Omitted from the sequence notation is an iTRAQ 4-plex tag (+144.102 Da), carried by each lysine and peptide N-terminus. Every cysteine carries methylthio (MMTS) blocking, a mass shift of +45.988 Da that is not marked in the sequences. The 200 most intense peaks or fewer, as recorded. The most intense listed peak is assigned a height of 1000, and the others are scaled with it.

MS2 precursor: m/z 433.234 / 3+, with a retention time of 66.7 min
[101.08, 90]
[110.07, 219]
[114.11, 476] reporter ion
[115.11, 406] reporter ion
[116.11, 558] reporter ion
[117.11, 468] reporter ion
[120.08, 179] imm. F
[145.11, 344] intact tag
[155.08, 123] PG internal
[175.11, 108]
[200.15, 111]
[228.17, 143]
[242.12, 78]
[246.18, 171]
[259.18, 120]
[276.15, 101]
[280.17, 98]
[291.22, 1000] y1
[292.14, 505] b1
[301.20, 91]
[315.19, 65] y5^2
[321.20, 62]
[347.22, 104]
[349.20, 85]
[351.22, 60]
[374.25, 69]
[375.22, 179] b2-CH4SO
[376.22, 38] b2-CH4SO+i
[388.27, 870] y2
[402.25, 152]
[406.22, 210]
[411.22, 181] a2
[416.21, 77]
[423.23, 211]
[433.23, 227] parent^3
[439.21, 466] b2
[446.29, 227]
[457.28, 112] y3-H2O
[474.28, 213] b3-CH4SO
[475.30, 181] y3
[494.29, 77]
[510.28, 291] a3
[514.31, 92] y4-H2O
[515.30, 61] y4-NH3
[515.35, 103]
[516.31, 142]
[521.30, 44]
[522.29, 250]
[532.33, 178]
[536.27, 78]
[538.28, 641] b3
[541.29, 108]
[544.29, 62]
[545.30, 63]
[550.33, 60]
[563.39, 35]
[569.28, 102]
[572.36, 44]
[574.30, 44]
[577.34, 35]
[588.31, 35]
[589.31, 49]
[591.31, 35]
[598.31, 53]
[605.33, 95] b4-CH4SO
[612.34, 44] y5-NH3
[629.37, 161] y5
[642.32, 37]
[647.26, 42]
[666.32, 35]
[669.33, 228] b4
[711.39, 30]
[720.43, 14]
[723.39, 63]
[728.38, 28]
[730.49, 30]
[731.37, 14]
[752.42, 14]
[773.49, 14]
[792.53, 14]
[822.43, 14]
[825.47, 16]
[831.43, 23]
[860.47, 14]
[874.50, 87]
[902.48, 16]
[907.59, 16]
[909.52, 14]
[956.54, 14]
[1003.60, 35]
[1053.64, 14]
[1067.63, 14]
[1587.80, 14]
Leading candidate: M[+15.9949]FVMPGSPK (98%)
Mods: oxidation on M1
Monoisotopic mass: 1296.6814 Da
Bond coverage: 7 of 8
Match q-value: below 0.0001
Observed mass: 1296.680 Da

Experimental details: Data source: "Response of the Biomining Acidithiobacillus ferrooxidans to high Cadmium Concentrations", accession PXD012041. Organism: Acidithiobacillus ferrooxidans ATCC 53993. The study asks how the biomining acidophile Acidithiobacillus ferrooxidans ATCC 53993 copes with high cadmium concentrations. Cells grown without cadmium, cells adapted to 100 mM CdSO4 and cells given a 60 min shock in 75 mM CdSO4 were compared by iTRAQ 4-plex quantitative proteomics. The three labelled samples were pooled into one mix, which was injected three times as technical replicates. Peptides were produced with trypsin as the protease. What were the spectra measured on? TripleTOF 5600.